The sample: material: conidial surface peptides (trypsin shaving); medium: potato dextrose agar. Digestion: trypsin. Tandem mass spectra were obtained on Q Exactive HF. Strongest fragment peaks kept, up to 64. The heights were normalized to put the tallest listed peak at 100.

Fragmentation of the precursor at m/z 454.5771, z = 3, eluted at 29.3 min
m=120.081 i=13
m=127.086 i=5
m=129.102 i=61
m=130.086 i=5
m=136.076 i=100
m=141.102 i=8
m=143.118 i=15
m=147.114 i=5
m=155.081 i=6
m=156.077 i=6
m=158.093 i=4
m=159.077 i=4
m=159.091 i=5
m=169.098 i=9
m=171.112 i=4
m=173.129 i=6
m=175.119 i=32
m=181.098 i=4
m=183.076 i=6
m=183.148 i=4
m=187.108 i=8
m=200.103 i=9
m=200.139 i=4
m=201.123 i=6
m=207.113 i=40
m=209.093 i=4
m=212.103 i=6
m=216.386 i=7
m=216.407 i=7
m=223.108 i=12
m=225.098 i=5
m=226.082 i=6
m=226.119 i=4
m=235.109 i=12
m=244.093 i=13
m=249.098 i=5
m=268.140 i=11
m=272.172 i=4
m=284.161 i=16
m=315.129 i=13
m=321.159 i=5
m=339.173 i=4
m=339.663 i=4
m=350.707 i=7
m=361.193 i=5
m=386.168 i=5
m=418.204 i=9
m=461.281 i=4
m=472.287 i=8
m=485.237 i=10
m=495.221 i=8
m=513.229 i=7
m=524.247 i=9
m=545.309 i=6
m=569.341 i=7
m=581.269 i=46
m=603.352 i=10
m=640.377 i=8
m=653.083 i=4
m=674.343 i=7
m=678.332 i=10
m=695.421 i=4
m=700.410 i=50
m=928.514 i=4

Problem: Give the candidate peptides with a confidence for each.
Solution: YAAQDIPAAKSAR
Match probability: 99%

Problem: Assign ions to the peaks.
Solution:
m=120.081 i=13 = ?
m=127.086 i=5 = ?
m=129.102 i=61 = ?
m=130.086 i=5 = ?
m=136.076 i=100 = imm. Y
m=141.102 i=8 = ?
m=143.118 i=15 = ?
m=147.114 i=5 = ?
m=155.081 i=6 = ?
m=156.077 i=6 = ?
m=158.093 i=4 = y1-NH3
m=159.077 i=4 = ?
m=159.091 i=5 = ?
m=169.098 i=9 = ?
m=171.112 i=4 = ?
m=173.129 i=6 = ?
m=175.119 i=32 = y1
m=181.098 i=4 = ?
m=183.076 i=6 = ?
m=183.148 i=4 = ?
m=187.108 i=8 = ?
m=200.103 i=9 = ?
m=200.139 i=4 = ?
m=201.123 i=6 = ?
m=207.113 i=40 = a2
m=209.093 i=4 = ?
m=212.103 i=6 = ?
m=216.386 i=7 = ?
m=216.407 i=7 = ?
m=223.108 i=12 = ?
m=225.098 i=5 = ?
m=226.082 i=6 = ?
m=226.119 i=4 = ?
m=235.109 i=12 = b2
m=244.093 i=13 = ?
m=249.098 i=5 = ?
m=268.140 i=11 = ?
m=272.172 i=4 = ?
m=284.161 i=16 = ?
m=315.129 i=13 = internal-AQD
m=321.159 i=5 = ?
m=339.173 i=4 = ?
m=339.663 i=4 = ?
m=350.707 i=7 = y7 2+
m=361.193 i=5 = ?
m=386.168 i=5 = internal-AAQD
m=418.204 i=9 = ?
m=461.281 i=4 = y4
m=472.287 i=8 = ?
m=485.237 i=10 = ?
m=495.221 i=8 = ?
m=513.229 i=7 = ?
m=524.247 i=9 = ?
m=545.309 i=6 = ?
m=569.341 i=7 = ?
m=581.269 i=46 = ?
m=603.352 i=10 = y6
m=640.377 i=8 = ?
m=653.083 i=4 = ?
m=674.343 i=7 = ?
m=678.332 i=10 = ?
m=695.421 i=4 = ?
m=700.410 i=50 = y7
m=928.514 i=4 = y9

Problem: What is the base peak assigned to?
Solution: m/z 136.076 is identified as imm. Y, representing the immonium ion of tyrosine.

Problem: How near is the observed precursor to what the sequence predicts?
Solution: That is an error of -0.3 ppm, since the calculated m/z is 454.5772.